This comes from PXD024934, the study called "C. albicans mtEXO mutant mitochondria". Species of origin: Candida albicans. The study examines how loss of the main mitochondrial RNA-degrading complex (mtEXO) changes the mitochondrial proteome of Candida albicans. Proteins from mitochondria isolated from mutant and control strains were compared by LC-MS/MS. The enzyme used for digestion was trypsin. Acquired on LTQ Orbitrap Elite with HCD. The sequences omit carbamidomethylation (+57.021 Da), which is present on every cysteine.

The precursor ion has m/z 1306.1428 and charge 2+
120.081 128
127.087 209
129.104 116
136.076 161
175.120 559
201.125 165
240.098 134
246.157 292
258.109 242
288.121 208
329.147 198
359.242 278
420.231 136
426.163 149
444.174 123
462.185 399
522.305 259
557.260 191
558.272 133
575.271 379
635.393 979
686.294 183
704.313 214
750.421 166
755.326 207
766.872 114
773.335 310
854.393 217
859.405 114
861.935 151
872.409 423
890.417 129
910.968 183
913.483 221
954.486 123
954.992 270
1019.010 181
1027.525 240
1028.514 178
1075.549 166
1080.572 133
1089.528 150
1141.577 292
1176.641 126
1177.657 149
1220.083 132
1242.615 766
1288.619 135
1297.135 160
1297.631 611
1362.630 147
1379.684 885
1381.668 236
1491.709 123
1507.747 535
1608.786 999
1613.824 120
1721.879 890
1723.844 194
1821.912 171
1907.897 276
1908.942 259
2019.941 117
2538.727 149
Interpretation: SSTADLESVITQHTNNYDLYIAR (almost certain)
Elemental formula: C112H175N31O41; Monoisotopic mass: 2610.2562 Da; Precursor error: +5.7 ppm; Matched intensity: 73%; Protein: Dip5p (DIP5, A0A1D8PCR4); Location: 18-40
Assignments:
175.120,y1
246.157,y2
359.242,y3
522.305,y4
635.393,y5
750.421,y6
913.483,y7
1027.525,y8
1141.577,y9
1242.615,y10
1379.684,y11
1507.747,y12
1608.786,y13
1721.879,y14
910.968,y15++
954.486,y16++
1019.010,y17++
1075.549,y18++
462.185,b5
575.271,b6
704.313,b7
890.417,b9
1362.630,y11-NH3
258.109,b3-H2O
329.147,b4-H2O
444.174,b5-H2O
557.260,b6-H2O
686.294,b7-H2O
773.335,b8-H2O
872.409,b9-H2O
1297.135,parent-H2O++
1297.631,parent-NH3++
288.121,internal-TAD
136.076,immonium Y
954.992,y16++ 13C